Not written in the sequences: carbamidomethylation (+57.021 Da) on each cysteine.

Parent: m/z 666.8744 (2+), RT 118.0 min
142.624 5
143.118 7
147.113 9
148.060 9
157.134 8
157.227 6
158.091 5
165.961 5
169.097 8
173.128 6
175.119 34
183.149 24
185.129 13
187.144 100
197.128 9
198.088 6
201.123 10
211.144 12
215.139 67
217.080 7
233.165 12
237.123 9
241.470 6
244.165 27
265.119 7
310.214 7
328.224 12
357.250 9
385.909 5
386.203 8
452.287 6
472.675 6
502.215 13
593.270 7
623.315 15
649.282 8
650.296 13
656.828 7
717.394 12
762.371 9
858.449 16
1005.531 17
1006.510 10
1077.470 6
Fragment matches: 187.144 a2, 215.139 b2, 244.165 y2, 183.149 int IP-28, 1005.531 y9, 858.449 y8, 185.129 int AL, 211.144 int IP, 328.224 b3, 197.128 b2-18, 357.250 y3, 147.113 y1, 157.134 int AL-28, 310.214 b3-18
Peptide: TLIFSDALDIPK (firm)
Mods: none; Molecular formula: C62H101N13O19; Monoisotopic mass: 1331.7337 Da; Precursor mass error: +0.4 ppm; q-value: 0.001; Protein: Nicotinate phosphoribosyltransferase (pncB, Q1LKK0); Protein positions: 312-323; Organism: Cupriavidus metallidurans

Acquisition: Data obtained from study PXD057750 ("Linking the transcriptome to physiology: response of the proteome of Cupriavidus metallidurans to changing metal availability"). Sample species: Cupriavidus metallidurans CH34. Sample conditions: medium: Tris-buffered mineral salt medium with sodium gluconate. Digestion of the proteins employed trypsin. Instrument used: Orbitrap Exploris 480. Fragmentation used: HCD.